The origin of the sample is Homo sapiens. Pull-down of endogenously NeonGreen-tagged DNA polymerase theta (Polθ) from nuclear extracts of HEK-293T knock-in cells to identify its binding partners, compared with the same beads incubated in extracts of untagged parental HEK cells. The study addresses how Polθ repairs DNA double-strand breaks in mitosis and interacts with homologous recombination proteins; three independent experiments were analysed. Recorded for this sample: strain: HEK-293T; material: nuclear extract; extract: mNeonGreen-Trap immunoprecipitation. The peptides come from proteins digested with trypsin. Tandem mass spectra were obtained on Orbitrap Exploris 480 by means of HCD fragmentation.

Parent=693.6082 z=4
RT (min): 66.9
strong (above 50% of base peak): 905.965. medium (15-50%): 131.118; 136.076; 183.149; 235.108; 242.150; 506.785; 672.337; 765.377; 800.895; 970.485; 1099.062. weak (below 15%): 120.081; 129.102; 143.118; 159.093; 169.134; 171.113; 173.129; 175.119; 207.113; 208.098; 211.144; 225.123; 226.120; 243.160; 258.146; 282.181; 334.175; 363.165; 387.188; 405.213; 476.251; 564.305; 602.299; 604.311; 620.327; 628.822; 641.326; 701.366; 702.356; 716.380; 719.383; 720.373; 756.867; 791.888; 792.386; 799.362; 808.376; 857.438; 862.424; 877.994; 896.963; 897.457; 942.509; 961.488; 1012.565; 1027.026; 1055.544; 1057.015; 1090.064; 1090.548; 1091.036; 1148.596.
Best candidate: LQYAVSGLEPLAWSEDHRVSVSTAR
How sure: 0.99
Calculated mass: 2770.4038 Da
Precursor mass error: -0.1 ppm
Explained intensity: 80%
Backbone bonds with an ion: 15 of 24
Organism: Homo sapiens
Order not shown by the fragments: L1-Q2, G7-L8, H17-A24
Fragment assignments:
  136.076 imm(Y)
  143.118 internal-AV-CO
  159.093 imm(W)
  171.113 internal-AV
  175.119 y1
  183.149 internal-PL-CO
  207.113 internal-YA-CO
  211.144 internal-PL
  225.123 b2-NH3
  235.108 internal-YA
  242.150 b2
  258.146 internal-AVS
  282.181 internal-PLA
  334.175 internal-YAV
  363.165 internal-QYA
  387.188 internal-SGLE
  405.213 b3
  476.251 b4
  506.785 y9++
  564.305 y10++
  604.311 y16+++
  628.822 y11++
  672.337 y12++
  701.366 b7-H2O
  756.867 y13-NH3++
  765.377 y13++
  791.888 y14-H2O++
  792.386 y14-NH3++
  800.895 y14++
  857.438 y15++
  896.963 y16-H2O++
  897.457 y16-NH3++
  905.965 y16++
  970.485 y17++
  1012.565 y9
  1055.544 y19++
  1090.548 y20-NH3++
  1099.062 y20++
  1148.596 y21++